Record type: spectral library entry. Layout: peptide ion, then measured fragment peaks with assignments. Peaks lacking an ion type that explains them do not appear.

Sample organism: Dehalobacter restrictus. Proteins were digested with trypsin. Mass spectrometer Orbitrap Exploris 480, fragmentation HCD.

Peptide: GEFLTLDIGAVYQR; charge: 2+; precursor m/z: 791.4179
1. m/z=120.081 I=999 assignment=F immonium
2. m/z=136.076 I=258 assignment=Y immonium
3. m/z=143.118 I=96 assignment=int. IG-CO
4. m/z=159.077 I=98 assignment=a2
5. m/z=171.113 I=123 assignment=int. IG
6. m/z=175.119 I=268 assignment=y1
7. m/z=187.071 I=225 assignment=b2
8. m/z=187.144 I=97 assignment=int. LT-CO
9. m/z=197.129 I=167 assignment=int. LT-H2O
10. m/z=215.139 I=137 assignment=int. LT
11. m/z=228.134 I=95 assignment=int. GAV
12. m/z=242.150 I=153 assignment=int. IGA
13. m/z=334.140 I=410 assignment=b3
14. m/z=466.241 I=129 assignment=y3
15. m/z=530.262 I=81 assignment=b5-H2O
16. m/z=548.271 I=69 assignment=b5
17. m/z=565.309 I=73 assignment=y4
18. m/z=636.345 I=84 assignment=y5
19. m/z=693.368 I=503 assignment=y6
20. m/z=806.453 I=400 assignment=y7
21. m/z=921.479 I=561 assignment=y8
22. m/z=1034.564 I=362 assignment=y9
23. m/z=1135.613 I=516 assignment=y10
24. m/z=1248.697 I=104 assignment=y11
Probability correct: 99%